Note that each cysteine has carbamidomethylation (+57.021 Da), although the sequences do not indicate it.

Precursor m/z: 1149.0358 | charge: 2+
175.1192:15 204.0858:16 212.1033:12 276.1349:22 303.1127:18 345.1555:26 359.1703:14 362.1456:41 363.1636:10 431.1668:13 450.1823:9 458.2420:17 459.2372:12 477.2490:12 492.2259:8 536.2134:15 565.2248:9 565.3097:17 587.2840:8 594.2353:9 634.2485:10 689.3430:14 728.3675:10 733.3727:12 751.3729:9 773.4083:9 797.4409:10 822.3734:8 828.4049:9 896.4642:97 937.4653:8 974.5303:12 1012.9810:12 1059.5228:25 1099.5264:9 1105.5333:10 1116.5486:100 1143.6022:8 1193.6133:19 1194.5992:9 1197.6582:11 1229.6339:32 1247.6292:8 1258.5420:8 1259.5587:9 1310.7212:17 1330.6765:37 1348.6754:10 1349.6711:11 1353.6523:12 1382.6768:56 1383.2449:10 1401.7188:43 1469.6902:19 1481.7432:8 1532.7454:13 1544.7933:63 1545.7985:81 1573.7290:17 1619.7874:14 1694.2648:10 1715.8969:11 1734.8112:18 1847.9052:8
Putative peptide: AACFLDSMATLGYPAYGYGIR 99%
Modifications: only the fixed ones
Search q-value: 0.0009
Source protein: Alpha-1,4 glucan phosphorylase (NEMVEDRAFT_v1g246875, A7SR65)
Protein positions: 142-162
Taxon: Nematostella vectensis
Observed mass: 2296.057 Da
Termini: one end was not made by the enzyme
Fragment annotation: 175.1192 y1 | 303.1127 b3 | 450.1823 b4 | 492.2259 int ACFL | 565.3097 y5 | 728.3675 y6 | 896.4642 y8 | 1059.5228 y9 | 1099.5264 y10-17 | 1116.5486 y10 | 1229.6339 y11 | 1330.6765 y12 | 1401.7188 y13 | 1532.7454 y14 | 1619.7874 y15 | 1734.8112 y16 | 1847.9052 y17

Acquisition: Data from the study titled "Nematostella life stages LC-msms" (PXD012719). Sampled organism(s): Nematostella vectensis. Enzyme used for proteolysis: trypsin. Acquired on Q Exactive with HCD.